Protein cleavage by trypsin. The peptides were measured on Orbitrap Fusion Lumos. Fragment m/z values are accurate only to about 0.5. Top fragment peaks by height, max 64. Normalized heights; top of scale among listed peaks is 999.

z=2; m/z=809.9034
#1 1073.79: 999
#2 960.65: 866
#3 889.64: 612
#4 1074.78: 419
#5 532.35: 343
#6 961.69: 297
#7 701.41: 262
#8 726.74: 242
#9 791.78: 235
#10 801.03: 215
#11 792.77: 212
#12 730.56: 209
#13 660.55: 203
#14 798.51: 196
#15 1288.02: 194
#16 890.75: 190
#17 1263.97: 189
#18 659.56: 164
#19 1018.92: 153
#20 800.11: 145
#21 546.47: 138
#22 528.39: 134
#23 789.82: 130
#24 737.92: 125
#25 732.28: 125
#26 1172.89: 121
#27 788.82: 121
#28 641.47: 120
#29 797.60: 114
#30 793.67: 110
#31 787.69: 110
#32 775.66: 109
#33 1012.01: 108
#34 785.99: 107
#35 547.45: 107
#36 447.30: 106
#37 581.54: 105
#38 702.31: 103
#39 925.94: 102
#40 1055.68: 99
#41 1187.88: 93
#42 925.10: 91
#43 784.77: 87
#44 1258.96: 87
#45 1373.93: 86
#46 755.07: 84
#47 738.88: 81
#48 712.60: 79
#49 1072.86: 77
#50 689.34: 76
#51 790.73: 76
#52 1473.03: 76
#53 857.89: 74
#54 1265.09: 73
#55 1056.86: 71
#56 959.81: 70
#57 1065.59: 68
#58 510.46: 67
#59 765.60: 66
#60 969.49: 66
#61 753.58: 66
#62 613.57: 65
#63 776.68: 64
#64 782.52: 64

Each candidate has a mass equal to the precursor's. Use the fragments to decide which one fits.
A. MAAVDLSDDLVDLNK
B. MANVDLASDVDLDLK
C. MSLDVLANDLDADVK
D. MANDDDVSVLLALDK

Choose C, MSLDVLANDLDADVK. Number of matched b and y ions: 3 for A, 2 for B, 18 for C and 4 for D.

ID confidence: secure, 99%
Peak assignments:
547.45,y5
660.55,y6
775.66,y7
889.64,y8
960.65,y9
1073.79,y10
1172.89,y11
447.30,b4
546.47,b5
659.56,b6
730.56,b7
959.81,b9
1072.86,b10
1187.88,b11
1373.93,b13
1473.03,b14
528.39,b5-H2O
641.47,b6-H2O
712.60,b7-H2O
1055.68,b10-NH3 or y10-H2O
801.03,p-H2O++
776.68,y7 isotope
890.75,y8 isotope
961.69,y9 isotope
1074.78,y10 isotope